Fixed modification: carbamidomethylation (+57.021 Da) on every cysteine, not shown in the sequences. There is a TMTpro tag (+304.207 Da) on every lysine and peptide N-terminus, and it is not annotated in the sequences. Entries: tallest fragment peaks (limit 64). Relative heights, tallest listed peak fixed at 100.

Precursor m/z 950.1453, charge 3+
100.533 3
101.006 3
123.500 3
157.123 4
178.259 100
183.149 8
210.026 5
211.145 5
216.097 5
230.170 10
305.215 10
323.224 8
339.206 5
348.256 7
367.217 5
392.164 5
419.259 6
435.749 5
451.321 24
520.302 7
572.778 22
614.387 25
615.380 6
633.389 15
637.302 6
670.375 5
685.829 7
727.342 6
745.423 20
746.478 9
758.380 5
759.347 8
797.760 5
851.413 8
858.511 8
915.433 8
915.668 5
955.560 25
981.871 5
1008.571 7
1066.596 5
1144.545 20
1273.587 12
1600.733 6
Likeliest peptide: RGHNEMDEPM(ox)FTQPLMYK
Conf.: confident, 99%
Other candidates: none close
PTMs: oxidation on M10
Elemental formula: C112[13C]14H196N28[15N]4O36S3
Theoretical neutral mass: 2847.4003 Da
Mass error: +4.8 ppm
Share of listed intensity explained: 43%
Bonds covered: 9 of 17
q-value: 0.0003
Neutral mass: 2847.414 Da
Assignments: y1+ = 451.321 | y2+ = 614.387 | y3+ = 745.423 | y4+ = 858.511 | y5+ = 955.560 | b7+ = 1144.545 | b7++ = 572.778 | b8+ = 1273.587 | b8++ = 637.302 | b9++ = 685.829 | b10++ = 759.347 | y6-NH3+ = 1066.596 | QPL internal = 339.206 | PM(ox)F internal = 392.164 | tag ion = 305.215

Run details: Sampled organism(s): Mus musculus. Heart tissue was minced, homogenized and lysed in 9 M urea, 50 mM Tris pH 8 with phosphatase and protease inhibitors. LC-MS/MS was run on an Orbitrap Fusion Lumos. The sample: material: heart. Protease used: trypsin. Note that the data were acquired on Orbitrap Fusion Lumos with HCD fragmentation.